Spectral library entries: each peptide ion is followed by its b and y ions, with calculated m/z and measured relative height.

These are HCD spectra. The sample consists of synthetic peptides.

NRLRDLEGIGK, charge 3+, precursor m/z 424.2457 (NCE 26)
147.11 260 y1
204.13 220 y2
328.19 240 b5++
374.24 60 y4
384.73 30 b6++
449.25 110 b7++
477.76 509 b8++
500.79 60 y9++
503.28 50 y5
534.30 569 b9++
562.81 999 b10++
616.37 80 y6

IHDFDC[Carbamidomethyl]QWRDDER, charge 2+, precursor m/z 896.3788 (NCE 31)
175.12 190 y1
251.15 140 b2
304.16 999 y2
366.18 70 b3
419.19 140 y3
513.25 20 b4
534.22 40 y4
582.75 220 y8++
628.27 110 b5
640.26 10 y9++
713.79 420 y10++
771.31 80 y11++
788.30 10 b6
809.32 10 b12++
839.84 60 y12++
876.40 10 y6
916.36 20 b7
1164.49 70 y8
1258.54 10 b9
1373.57 70 b10
1488.60 420 b11
1617.64 40 b12

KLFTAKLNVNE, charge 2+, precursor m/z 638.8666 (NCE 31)
148.06 375 y1
242.19 562 b2
262.10 812 y2
361.17 125 y3
389.25 375 b3
458.78 62 b8++
475.21 62 y4
490.30 187 b4
508.32 250 b9++
561.34 437 b5
565.34 312 b10++
588.30 62 y5
716.39 219 y6
787.43 281 y7
802.52 125 b7
888.48 562 y8
916.56 187 b8
1015.63 375 b9
1035.55 999 y9
1148.63 375 y10

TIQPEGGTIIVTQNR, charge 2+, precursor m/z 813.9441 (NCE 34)
175.12 60 y1
215.14 310 b2
289.16 40 y2
343.20 150 b3
417.22 60 y3
518.27 260 y4
617.34 290 y5
642.85 160 y12++
730.42 320 y6
843.50 150 y7
944.55 70 y8
1001.57 80 y9
1058.60 270 y10
1187.64 130 y11
1284.69 999 y12
1412.75 40 y13

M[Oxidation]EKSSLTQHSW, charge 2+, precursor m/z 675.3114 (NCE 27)
205.10 60 y1
277.09 160 b2
292.13 220 y2
405.18 70 b3
429.19 310 y3
461.22 30 b8++
473.22 30 y8++
492.21 70 b4
529.75 519 b9++
537.27 170 y9++
557.25 70 y4
573.27 999 b10++
579.24 20 b5
658.29 180 y5
692.33 90 b6
771.38 50 y6
793.38 60 b7
858.41 150 y7
921.43 420 b8
945.44 430 y8
1058.49 130 b9
1073.54 160 y9

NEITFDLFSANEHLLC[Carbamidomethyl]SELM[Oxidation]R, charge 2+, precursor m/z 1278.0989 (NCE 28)
175.12 500 y1
244.09 999 b2
357.18 999 b3
458.22 500 b4
651.31 500 y5
720.32 999 b6
811.34 999 y6
918.44 999 y15++
924.43 999 y7
1037.51 999 y8
1100.01 999 y18++
1156.56 500 y19++
1174.57 999 y9
1417.66 500 y11
1575.73 500 y13

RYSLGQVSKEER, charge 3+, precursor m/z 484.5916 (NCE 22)
304.16 400 y2
324.67 200 y5++
574.81 799 b10++
648.33 999 y5
705.37 599 b6
747.40 200 y6

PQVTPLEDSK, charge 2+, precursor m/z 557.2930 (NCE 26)
147.11 40 y1
226.12 829 b2
234.14 300 y2
325.19 350 b3
344.68 30 y6++
349.17 70 y3
395.20 10 y7++
426.23 200 b4
478.21 40 y4
508.77 70 y9++
636.37 20 b6
688.35 480 y6
765.41 30 b7
789.40 539 y7
880.44 180 b8
888.47 999 y8
967.47 20 b9
1016.53 140 y9